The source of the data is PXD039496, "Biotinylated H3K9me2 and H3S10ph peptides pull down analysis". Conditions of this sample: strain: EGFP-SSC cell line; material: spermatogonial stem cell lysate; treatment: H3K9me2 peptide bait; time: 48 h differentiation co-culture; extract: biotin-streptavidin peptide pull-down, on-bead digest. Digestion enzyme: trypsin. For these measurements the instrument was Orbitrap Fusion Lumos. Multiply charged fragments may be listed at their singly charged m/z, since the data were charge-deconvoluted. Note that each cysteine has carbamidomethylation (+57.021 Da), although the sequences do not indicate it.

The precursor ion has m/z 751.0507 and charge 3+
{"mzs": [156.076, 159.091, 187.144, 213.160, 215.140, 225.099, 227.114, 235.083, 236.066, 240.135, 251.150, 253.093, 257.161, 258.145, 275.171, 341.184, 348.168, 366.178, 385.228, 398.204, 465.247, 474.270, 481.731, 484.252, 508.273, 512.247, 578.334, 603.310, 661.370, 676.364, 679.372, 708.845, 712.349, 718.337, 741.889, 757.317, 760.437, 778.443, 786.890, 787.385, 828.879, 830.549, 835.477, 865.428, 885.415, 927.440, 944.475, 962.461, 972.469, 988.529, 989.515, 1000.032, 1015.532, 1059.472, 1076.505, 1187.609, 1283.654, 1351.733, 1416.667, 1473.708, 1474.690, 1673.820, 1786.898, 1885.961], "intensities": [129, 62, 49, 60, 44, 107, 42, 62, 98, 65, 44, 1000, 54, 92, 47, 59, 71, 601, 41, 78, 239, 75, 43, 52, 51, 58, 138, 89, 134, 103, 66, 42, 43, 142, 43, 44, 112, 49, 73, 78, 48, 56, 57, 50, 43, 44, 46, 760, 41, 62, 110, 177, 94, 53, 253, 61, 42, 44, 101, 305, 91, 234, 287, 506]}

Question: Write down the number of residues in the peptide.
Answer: Residues: 20.

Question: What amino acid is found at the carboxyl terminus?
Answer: Lysine, i.e. K.

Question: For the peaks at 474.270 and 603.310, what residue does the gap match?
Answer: A residue mass of 129.043, that of glutamate (E), matches the observed gap of 129.040.

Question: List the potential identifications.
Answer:
1) DHIVLTVGPDKNPFDEAQQK | 0.99

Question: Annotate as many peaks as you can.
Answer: internal LT-CO at 187.144; internal IV at 213.160; internal LT at 215.140; a2 at 225.099; b2-H2O at 235.083; internal HI at 251.150; b2 at 253.093; y2-H2O at 257.161; y2-NH3 at 258.145; y2 at 275.171; internal PDK at 341.184; b3-H2O at 348.168; b3 at 366.178; internal GPDK at 398.204; b4 at 465.247; y4 at 474.270; y8++ at 481.731; b5 at 578.334; y5 at 603.310; b6-H2O at 661.370; b6 at 679.372; y12++ at 708.845; y6 at 718.337; b7-H2O at 760.437; b7 at 778.443; y14++ at 786.890; y14++ isotope at 787.385; b8 at 835.477; y8 at 962.461; y18++ at 1000.032; y9-NH3 at 1059.472; y9 at 1076.505; y12 at 1416.667; y13 at 1473.708; y15 at 1673.820; y16 at 1786.898; y17 at 1885.961

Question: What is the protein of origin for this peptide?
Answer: Ribosomal oxygenase 2 (Riox2, Q8CD15), residues 370 to 389.

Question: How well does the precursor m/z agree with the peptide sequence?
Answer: Calc. m/z 751.0500, error +1.0 ppm.

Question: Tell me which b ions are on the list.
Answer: b2, b3, b4, b5, b6, b7 and b8.

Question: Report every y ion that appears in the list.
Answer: y2, y4, y5, y6, y8, y9, y12, y13, y14, y15, y16, y17 and y18.